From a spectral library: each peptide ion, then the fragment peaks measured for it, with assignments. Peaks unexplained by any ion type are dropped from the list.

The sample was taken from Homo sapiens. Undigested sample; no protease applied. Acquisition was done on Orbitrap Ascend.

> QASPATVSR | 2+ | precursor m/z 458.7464
<p m="175.120" h="447"/> [y1]
<p m="462.267" h="284"/> [y4]
<p m="533.303" h="268"/> [y5]
<p m="630.357" h="848"/> [y6]
<p m="717.389" h="999"/> [y7]
Confidence: 0.99

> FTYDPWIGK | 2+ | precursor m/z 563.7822
<p m="120.081" h="852"/> [Imm-F]
<p m="129.102" h="318"/> [y1-H2O]
<p m="136.076" h="314"/> [Imm-Y]
<p m="159.092" h="98"/> [Imm-W]
<p m="204.135" h="107"/> [y2]
<p m="221.128" h="464"/> [a2]
<p m="249.123" h="148"/> [b2]
<p m="284.139" h="95"/> [int. PW]
<p m="317.219" h="87"/> [y3]
<p m="397.224" h="61"/> [int. PWI]
<p m="600.351" h="999"/> [y5]
<p m="715.377" h="182"/> [y6]
<p m="878.442" h="969"/> [y7]
<p m="979.494" h="398"/> [y8]
Confidence: 0.99

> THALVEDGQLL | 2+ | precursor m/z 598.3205
<p m="110.071" h="179"/> [Imm-H]
<p m="132.102" h="145"/> [y1]
<p m="245.187" h="185"/> [y2]
<p m="423.233" h="143"/> [b4]
<p m="522.305" h="228"/> [b5]
<p m="651.352" h="118"/> [b6]
<p m="766.377" h="128"/> [b7]
<p m="823.393" h="886"/> [b8]
<p m="951.453" h="999"/> [b9]
<p m="1064.534" h="259"/> [b10]
Confidence: 0.99